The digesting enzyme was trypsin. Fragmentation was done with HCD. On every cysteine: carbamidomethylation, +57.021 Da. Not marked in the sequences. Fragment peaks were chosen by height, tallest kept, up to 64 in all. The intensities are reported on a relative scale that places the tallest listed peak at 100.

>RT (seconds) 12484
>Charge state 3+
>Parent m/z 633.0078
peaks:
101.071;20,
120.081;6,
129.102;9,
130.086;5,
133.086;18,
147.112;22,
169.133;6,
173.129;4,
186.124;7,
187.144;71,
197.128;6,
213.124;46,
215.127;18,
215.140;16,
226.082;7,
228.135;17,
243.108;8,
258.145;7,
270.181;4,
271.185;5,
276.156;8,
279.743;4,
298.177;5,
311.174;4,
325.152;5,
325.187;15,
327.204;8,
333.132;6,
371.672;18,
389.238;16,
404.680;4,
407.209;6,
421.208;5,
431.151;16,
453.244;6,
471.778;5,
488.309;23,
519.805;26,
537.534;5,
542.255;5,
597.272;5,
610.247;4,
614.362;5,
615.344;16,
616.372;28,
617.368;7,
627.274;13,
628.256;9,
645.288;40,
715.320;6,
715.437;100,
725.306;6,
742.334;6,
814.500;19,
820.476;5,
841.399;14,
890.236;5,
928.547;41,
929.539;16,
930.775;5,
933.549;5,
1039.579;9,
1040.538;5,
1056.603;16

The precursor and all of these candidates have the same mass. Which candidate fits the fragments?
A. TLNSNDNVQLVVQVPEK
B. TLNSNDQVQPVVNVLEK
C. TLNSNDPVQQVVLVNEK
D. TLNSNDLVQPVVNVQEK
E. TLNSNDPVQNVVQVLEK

Choice E, TLNSNDPVQNVVQVLEK. Matched b and y ions: 4 for A, 6 for B, 8 for C, 4 for D and 13 for E.

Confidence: confident, 99%
Interpreted peaks: 147.112: y1+, 276.156: y2+, 389.238: y3+, 488.309: y4+, 616.372: y5+, 715.437: y6+, 814.500: y7+, 928.547: y8+, 1056.603: y9+, 215.140: b2+, 645.288: b6+, 742.334: b7+, 841.399: b8+, 129.102: y1-H2O+, 130.086: y1-NH3+, 258.145: y2-H2O+, 1039.579: y9-NH3+, 519.805: y9-H2O++, 197.128: b2-H2O+, 311.174: b3-H2O+, 627.274: b6-H2O+, 628.256: b6-NH3+, 725.306: b7-NH3+, 187.144: a2+, 228.135: LN internal, 243.108: QN internal, 325.187: PVQ internal, 327.204: VVQ internal, 431.151: NSND internal, 101.071: immonium Q